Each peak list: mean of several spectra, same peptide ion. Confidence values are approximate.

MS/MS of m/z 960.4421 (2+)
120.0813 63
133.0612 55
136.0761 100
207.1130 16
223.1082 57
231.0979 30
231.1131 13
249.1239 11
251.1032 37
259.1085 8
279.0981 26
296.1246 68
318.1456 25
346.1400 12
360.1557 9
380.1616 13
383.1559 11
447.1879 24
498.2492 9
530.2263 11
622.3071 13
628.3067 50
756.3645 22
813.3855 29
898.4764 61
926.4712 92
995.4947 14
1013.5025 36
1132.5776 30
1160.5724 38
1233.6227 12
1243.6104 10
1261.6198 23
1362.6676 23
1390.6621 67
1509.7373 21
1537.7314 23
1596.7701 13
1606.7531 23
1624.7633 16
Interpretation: LNREDQGISFTEFSYN, 0.99
Modifications: none; Source protein: Tyrosine--tRNA ligase (tyrS, P0AGJ9); Order not fixed by the main ion series: L1-D5
Fragment matches:
- 133.0612: y1
- 296.1246: y2
- 383.1559: y3
- 530.2263: y4
- 628.3067: b5
- 756.3645: b6
- 813.3855: b7
- 926.4712: b8
- 1013.5025: b9
- 1160.5724: b10
- 1261.6198: b11
- 1390.6621: b12
- 1537.7314: b13
- 1624.7633: b14
- 279.0981: y2-NH3
- 995.4947: b9-H2O
- 498.2492: b9-H2O++
- 1243.6104: b11-H2O
- 622.3071: b11-H2O++
- 1606.7531: b14-H2O
- 898.4764: a8
- 1132.5776: a10
- 1233.6227: a11
- 1362.6676: a12
- 1509.7373: a13
- 1596.7701: a14
- 223.1082: internal SY-CO
- 231.0979: internal TE
- 231.1131: internal FT-H2O
- 249.1239: internal FT
- 251.1032: internal SY
- 120.0813: imm. F
- 136.0761: imm. Y

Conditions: This one is from Escherichia coli. The peptide ions were fragmented by HCD.